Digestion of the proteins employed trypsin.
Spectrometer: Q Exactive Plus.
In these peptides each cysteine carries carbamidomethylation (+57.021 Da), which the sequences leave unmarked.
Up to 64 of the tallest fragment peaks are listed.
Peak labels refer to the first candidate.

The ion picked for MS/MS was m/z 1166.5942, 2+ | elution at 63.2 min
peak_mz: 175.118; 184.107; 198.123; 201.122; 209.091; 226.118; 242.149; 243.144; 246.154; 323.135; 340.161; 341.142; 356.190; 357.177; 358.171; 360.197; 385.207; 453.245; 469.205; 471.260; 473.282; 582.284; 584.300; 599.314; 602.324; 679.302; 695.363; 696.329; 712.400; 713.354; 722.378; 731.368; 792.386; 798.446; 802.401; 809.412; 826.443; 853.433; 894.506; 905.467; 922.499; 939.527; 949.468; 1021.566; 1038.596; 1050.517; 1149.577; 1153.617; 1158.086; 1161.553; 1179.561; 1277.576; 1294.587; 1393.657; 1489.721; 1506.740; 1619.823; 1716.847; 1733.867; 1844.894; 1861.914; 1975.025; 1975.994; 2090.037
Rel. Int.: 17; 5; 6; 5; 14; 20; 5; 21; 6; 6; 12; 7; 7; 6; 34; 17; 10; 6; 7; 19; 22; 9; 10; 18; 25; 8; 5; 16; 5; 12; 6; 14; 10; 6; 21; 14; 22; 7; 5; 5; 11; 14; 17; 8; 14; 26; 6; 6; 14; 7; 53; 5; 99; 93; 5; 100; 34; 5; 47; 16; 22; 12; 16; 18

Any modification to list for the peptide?
No, none.

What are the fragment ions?
175.118 → y1+ +R
246.154 → y2+ +A
360.197 → y3+ +N
473.282 → y4+ +I
602.324 → y5+ +E
731.368 → y6+ +E
802.401 → y7+ +A
949.468 → y8+ +F
1050.517 → y9+ +T
1179.561 → y10+ +E
1294.587 → y11+ +D
1393.657 → y12+ +V
1506.740 → y13+ +L
1619.823 → y14+ +L
1733.867 → y15+ +N
1861.914 → y16+ +Q
1975.025 → y17+ +L
2090.037 → y18+ +D
243.144 → b2+ +NK
358.171 → b3+ +D
471.260 → b4+ +L
599.314 → b5+ +Q
713.354 → b6+ +N
826.443 → b7+ +L
939.527 → b8+ +L
1038.596 → b9+ +V
1153.617 → b10+ +D
1161.553 → y10-H2O+
1489.721 → y13-NH3+
1716.847 → y15-NH3+
1844.894 → y16-NH3+
226.118 → b2-NH3+
340.161 → b3-H2O+
341.142 → b3-NH3+
453.245 → b4-H2O+
582.284 → b5-NH3+
696.329 → b6-NH3+
809.412 → b7-NH3+
922.499 → b8-NH3+
1021.566 → b9-NH3+
798.446 → a7+
1158.086 → precursor-NH3++
242.149 → internal-LQ
356.190 → internal-LQN
357.177 → internal-DLQ

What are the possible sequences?
#1 NKDLQNLLVDETFAEEINAR - 99%

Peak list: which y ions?
y1, y2, y3, y4, y5, y6, y7, y8, y9, y10, y11, y12, y13, y14, y15, y16, y17 and y18.

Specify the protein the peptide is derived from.
6-phosphogluconate dehydrogenase, decarboxylating (PTTT1_LOCUS53781, A0A8J9TGI3), residues 179 to 198.

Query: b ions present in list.
b2, b3, b4, b5, b6, b7, b8, b9 and b10.

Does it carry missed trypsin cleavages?
Missed cleavage count: 1; located after K2.